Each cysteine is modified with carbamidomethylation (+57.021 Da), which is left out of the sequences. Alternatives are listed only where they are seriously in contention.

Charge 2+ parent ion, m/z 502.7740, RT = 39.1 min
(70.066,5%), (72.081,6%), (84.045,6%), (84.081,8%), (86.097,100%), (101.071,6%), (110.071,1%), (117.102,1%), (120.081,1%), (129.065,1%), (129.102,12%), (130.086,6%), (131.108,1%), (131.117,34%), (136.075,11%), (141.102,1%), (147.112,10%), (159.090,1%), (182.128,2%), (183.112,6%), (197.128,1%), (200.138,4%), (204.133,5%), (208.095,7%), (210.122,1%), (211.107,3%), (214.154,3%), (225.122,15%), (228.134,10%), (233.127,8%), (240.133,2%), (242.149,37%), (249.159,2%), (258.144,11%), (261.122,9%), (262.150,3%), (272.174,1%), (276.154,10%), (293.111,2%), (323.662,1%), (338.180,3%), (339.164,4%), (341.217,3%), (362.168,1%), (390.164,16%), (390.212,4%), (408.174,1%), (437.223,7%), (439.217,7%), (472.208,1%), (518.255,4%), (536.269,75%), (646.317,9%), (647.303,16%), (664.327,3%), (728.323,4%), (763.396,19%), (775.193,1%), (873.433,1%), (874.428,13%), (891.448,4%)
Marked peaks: 70.066 Imm-P | 72.081 Imm-V | 84.045 Imm-E-H2O | 84.081 Imm-K-NH3 | 86.097 Imm-L/I | 101.071 Imm-Q | 129.102 y1-H2O | 130.086 y1-NH3 | 136.075 Imm-Y | 147.112 y1 | 200.138 int(QV-CO) | 214.154 a2 | 225.122 b2-NH3 | 228.134 int(QV) | 233.127 int(PY-CO) | 242.149 b2 | 258.144 y2-H2O | 261.122 int(PY) | 276.154 y2 | 293.111 int(YE) | 323.662 y5-H2O++ | 341.217 b3 | 390.164 int(PYE) | 437.223 y7-H2O++ | 439.217 y3 | 518.255 y4-H2O | 536.269 y4 | 646.317 y5-H2O | 647.303 y5-NH3 | 664.327 y5 | 763.396 y6 | 874.428 y7-NH3 | 891.448 y7
Putative IDs:
1) LQVQPYEK (almost certain, 99%)
Modifications: none
Elemental formula: C46H73N11O14
Calculated monoisotopic mass: 1003.5338 Da
Error: -0.4 ppm
From protein: Calcium uniporter protein (MEDL_48764, A0A8S3TRA9)
Protein positions: 86-93
Measured neutral mass: 1003.533 Da

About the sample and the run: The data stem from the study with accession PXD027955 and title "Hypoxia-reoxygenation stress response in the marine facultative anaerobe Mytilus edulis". The sample was sourced from Mytilus edulis. Sample conditions: material: digestive gland mitochondria; extract: phosphoprotein enrichment; treatment: normoxic control. For digestion, trypsin was used. Mass spectrometer: Q Exactive.